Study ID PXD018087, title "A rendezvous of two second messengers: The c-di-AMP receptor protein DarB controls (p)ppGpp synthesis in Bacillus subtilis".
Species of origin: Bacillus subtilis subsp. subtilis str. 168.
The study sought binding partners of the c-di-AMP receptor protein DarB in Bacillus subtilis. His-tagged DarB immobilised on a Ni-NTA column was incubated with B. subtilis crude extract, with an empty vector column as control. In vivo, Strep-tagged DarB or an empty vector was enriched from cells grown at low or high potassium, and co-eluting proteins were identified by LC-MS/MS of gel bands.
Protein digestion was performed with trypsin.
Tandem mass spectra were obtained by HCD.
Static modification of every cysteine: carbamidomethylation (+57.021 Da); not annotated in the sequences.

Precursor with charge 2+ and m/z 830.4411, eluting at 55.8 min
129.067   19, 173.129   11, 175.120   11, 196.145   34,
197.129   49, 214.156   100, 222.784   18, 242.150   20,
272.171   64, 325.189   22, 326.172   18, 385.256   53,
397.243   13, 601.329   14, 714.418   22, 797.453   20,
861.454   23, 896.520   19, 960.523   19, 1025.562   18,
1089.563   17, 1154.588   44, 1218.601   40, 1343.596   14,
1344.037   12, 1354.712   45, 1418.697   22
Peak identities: 214.156 -> a2+, 272.171 -> y2+, 385.256 -> y3+, 1218.601 -> y10+, 861.454 -> y7+, 1418.697 -> y12+, 714.418 -> y6+, 325.189 -> b3-H2O+, 242.150 -> b2+, 797.453 -> y7-CH4SO+, 960.523 -> y8+, 896.520 -> y8-CH4SO+, 1025.562 -> y9-CH4SO+, 326.172 -> b3-NH3+, 1089.563 -> y9+, 601.329 -> y5+, 175.120 -> y1+
Shortlist:
1. QITVEEVM[Oxidation]LTDIPR	high
Modifications: oxidation on M8
Mass error: +7.7 ppm
Intensity explained: 66%
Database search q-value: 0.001
Organism: Bacillus subtilis
Measured neutral mass: 1658.868 Da
Cleavage: one end was not made by the enzyme
Residues the ladder does not order: Q1-I2, T3-V4, T10-D11